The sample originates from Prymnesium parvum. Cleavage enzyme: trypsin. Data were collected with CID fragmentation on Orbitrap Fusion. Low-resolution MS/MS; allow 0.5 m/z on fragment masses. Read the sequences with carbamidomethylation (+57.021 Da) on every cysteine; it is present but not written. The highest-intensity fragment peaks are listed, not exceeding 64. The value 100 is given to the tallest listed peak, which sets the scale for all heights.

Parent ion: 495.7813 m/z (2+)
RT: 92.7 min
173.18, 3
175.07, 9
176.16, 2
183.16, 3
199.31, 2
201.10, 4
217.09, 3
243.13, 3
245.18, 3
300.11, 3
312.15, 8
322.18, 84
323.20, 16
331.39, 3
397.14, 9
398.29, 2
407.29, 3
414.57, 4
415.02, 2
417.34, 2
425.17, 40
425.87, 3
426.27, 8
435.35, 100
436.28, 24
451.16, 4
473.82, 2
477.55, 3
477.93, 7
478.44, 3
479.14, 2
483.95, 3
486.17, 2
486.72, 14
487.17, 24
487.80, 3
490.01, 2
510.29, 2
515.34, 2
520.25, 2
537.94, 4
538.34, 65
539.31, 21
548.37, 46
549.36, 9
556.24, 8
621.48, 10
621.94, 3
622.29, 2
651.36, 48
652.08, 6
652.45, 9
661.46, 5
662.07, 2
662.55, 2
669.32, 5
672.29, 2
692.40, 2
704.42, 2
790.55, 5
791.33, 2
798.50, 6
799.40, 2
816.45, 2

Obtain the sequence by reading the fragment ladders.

Taking the precursor at m/z 495.7813 with its charge of 2+, we get a neutral mass of 989.548 Da.

With water plus a proton (19.018) as the starting point, the y ladder from the C-terminus reads:
y1 175.07: +156.05 = R
y2 322.18: +147.11 = F
y3 435.35: +113.17 = L/I
y4 548.37: +113.02 = L/I
y5 661.46: +113.09 = L/I
y6 790.55: +129.09 = E
What remains between the final y ion and the whole peptide (MH+)? 200.01 = tentatively A + E, or L/I + S, or T + V, order unknown

b series, reading in from the N-terminus, initial value a proton (1.007):
b2 201.10: +200.09 = tentatively A + E, or L/I + S, or T + V, order unknown
b? 556.24: +355.14 = a gap, not read here
b? 669.32: +113.08 = L/I
b? 816.45: +147.13 = F
MH+ less water exceeds the last b ion by 156.09, corresponding to R

Together the steps give [200.09]ELLLFR, with each open stretch written as its mass. L = Leu or Ile.

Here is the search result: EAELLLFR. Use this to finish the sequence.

200.09 = EA (calculated 200.080)
The peptide's calculated mass is 989.555 Da.

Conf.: 0.99
Annotation: 175.07 is y(1) | 322.18 is y(2) | 435.35 is y(3) | 548.37 is y(4) | 661.46 is y(5) | 790.55 is y(6) | 201.10 is b(2) | 556.24 is b(5) | 669.32 is b(6) | 816.45 is b(7) | 183.16 is b(2)-H2O | 312.15 is b(3)-H2O | 425.17 is b(4)-H2O | 538.34 is b(5)-H2O | 651.36 is b(6)-H2O | 798.50 is b(7)-H2O | 173.18 is a(2) | 486.72 is precursor-H2O^2 | 436.28 is y(3)+i | 539.31 is b(5)-H2O+i | 549.36 is y(4)+i | 799.40 is b(7)-H2O+i